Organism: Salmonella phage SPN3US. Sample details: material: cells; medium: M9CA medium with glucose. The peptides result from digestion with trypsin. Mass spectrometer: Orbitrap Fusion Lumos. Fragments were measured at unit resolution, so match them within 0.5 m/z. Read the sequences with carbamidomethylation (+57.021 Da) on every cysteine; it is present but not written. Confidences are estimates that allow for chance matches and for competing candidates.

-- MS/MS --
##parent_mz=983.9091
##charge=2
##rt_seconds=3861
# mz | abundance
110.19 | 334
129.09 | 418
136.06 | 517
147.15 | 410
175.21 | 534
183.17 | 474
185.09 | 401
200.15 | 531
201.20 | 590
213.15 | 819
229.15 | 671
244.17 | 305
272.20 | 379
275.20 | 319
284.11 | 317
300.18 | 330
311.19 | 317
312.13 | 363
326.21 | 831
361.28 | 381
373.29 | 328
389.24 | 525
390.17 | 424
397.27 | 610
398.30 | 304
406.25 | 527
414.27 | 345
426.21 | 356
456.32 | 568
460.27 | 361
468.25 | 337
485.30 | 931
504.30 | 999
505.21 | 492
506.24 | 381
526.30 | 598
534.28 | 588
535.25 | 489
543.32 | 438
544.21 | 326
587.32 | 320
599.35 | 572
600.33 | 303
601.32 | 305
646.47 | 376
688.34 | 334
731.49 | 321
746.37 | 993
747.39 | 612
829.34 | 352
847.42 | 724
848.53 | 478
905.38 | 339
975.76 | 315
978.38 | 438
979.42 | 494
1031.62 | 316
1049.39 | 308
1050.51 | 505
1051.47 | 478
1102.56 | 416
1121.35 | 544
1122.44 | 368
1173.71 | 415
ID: ETPMCDLAAMTPDQACR - 90%
Molecular formula: C77H127N23O29S4 | Mass error: -0.8 ppm | Matched intensity: 21% | Bonds covered: 6 of 16 | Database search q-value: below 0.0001
Labelled peaks: 175.21 [y1]; 213.15 [b2-H2O]; 300.18 [a3]; 406.25 [y3]; 534.28 [y4]; 746.37 [y6]; 747.39 [y6 isotope]; 829.34 [b7-H2O]; 847.42 [y7 or b7]; 978.38 [y8]; 1049.39 [y9]